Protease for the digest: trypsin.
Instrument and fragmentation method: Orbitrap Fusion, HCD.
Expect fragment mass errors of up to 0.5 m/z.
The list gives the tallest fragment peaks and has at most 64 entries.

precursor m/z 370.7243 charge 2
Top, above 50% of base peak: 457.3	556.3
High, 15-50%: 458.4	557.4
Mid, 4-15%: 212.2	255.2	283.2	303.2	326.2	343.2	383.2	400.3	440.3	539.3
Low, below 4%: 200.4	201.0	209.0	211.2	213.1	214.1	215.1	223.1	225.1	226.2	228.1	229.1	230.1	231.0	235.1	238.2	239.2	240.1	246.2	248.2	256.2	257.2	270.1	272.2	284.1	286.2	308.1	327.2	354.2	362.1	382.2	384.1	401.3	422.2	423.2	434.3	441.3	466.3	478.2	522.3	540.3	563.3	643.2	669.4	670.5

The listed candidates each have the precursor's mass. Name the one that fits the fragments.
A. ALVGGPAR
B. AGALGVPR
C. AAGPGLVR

Answer: A
Matching the b and y ions to the spectrum gives 9 for A, 4 for B and 4 for C.

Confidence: 0.99
Fragment matches: 326.2: y3-NH3 | 343.2: y3 | 383.2: y4-NH3 | 384.1: y4-NH3 iso1 | 400.3: y4 | 401.3: y4 iso1 | 440.3: y5-NH3 | 441.3: y5-NH3 iso1 | 457.3: y5 | 458.4: y5 iso1 | 539.3: y6-NH3 | 540.3: y6-NH3 iso1 | 556.3: y6 | 557.4: y6 iso1 | 669.4: y7 | 670.5: y7 iso1